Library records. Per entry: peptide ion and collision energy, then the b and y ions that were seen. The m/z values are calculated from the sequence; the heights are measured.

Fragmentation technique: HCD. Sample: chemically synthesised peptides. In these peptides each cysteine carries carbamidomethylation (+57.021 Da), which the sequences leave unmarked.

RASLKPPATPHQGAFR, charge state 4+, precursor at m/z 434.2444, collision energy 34
158.092	5 b3++
175.119	24 y1+
186.124	2 b5+++
228.146	4 b2+
289.656	2 y5++
305.159	3 y8+++
315.178	28 b3+
322.187	6 y2+
327.208	44 b6++
358.185	33 y6++
361.189	10 y10+++
375.735	2 b7++
393.224	6 y3+
393.540	25 y11+++
406.712	44 y7++
411.253	9 b8++
428.262	55 b4+
450.246	52 y4+
457.236	13 y8++
461.777	9 b9++
492.754	6 y9++
510.303	4 b10++
541.281	54 y10++
556.357	100 b5+
578.305	55 y5+
578.833	5 b11++
589.807	43 y11++
671.373	3 b13++
715.363	18 y6+
812.416	76 y7+
913.464	12 y8+
984.501	11 y9+
1081.554	12 y10+

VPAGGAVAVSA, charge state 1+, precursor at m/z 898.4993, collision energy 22
453.246	18 b6+
552.314	32 b7+
623.351	54 b8+
631.341	3 y8+
702.378	1 y9+
722.420	100 b9+
799.431	5 y10+
809.452	18 b10+

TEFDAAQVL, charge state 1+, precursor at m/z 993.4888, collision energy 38
132.102	16 y1+
231.098	100 b2+
231.170	5 y2+
378.166	14 b3+
493.193	24 b4+
564.230	15 b5+
635.267	9 b6+
763.326	1 b7+

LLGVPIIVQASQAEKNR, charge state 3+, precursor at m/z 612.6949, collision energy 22
227.175	14 b2+
284.197	10 b3+
383.265	12 b4+
727.410	100 y13++
776.944	2 y14++
805.455	63 y15++
861.997	6 y16++

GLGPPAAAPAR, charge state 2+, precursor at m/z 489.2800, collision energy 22
171.113	11 b2+
228.134	6 b3+
325.187	7 b4+
327.190	4 y7++
343.209	7 y3+
375.716	100 y8++
404.227	83 y9++
414.246	8 y4+
460.769	1 y10++
485.283	12 y5+
493.277	5 b6+
556.320	4 y6+
635.351	4 b8+
653.373	41 y7+
750.426	7 y8+
807.447	18 y9+

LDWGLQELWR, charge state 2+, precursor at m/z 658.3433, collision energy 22
175.119	11 y1+
229.118	12 b2+
361.198	18 y2+
415.198	9 b3+
472.219	13 b4+
474.282	8 y3+
544.288	100 y8++
585.303	13 b5+
601.801	6 y9++
603.325	15 y4+
713.362	5 b6+
731.383	27 y5+
842.404	3 b7+
844.468	9 y6+
901.489	27 y7+
955.488	4 b8+
1087.568	9 y8+
1141.568	2 b9+
1202.595	4 y9+

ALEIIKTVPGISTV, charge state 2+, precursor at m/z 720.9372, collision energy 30
118.086	6 y1+
185.128	42 b2+
219.134	45 y2+
306.166	20 y3+
314.171	48 b3+
427.255	40 b4+
540.339	17 b5+
573.324	100 y6+
611.874	4 b12++
672.393	6 y7+
769.482	17 b7+
868.550	36 b8+
901.535	11 y9+
1014.619	12 y10+
1022.624	32 b10+
1135.708	25 b11+
1222.741	6 b12+